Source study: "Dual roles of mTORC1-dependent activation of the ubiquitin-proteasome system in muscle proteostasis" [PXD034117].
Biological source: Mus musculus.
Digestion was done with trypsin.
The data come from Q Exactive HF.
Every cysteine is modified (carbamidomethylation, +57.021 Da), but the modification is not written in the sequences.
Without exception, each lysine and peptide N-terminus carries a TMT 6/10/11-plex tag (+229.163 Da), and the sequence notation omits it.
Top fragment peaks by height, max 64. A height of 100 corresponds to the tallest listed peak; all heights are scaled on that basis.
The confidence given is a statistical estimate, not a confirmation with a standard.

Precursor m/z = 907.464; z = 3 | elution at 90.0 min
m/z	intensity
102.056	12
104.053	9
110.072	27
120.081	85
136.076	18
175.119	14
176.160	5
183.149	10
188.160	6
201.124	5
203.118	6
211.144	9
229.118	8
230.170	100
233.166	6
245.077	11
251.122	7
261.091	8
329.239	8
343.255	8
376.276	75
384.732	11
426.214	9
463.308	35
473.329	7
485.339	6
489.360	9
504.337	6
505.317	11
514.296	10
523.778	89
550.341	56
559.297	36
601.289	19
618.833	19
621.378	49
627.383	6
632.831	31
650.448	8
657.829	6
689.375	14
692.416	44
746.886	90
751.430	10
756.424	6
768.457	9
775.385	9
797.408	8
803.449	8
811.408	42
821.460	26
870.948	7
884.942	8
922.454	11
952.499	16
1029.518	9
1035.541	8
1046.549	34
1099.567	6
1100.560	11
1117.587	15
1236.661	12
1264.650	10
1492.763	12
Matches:
* VRGPEYDAFLDEFMEAASSK (prob. 0.99)
Modifications: only the fixed ones; Theoretical neutral mass: 2719.3569 Da; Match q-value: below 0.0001; Taxon: Mus musculus; Precursor neutral mass: 2719.370 Da; Order not fixed by the main ion series: G3-E5, Y6-D7
Peak labels: 230.170 = cleaved tag; 746.886 = b11++; 523.778 = b7++; 120.081 = imm(F); 376.276 = y1; 550.341 = y3; 621.378 = y4; 692.416 = y5; 811.408 = b12++; 559.297 = b8++; 463.308 = y2; 1046.549 = b7; 632.831 = b9++; 821.460 = y6; 136.076 = imm(Y); 952.499 = y7; 1117.587 = b8; 689.375 = b10++; 1492.763 = b11; 1236.661 = a9; 102.056 = imm(E); 1100.560 = b8-NH3; 245.077 = int DE; 384.732 = b5++; 1264.650 = b9; 751.430 = b5-NH3; 104.053 = imm(M); 768.457 = b5; 1029.518 = b7-NH3; 803.449 = y6-H2O; 329.239 = b1; 884.942 = b13++; 261.091 = int ME; 229.118 = int LD; 485.339 = b2; 1099.567 = y8; 201.124 = int LD-CO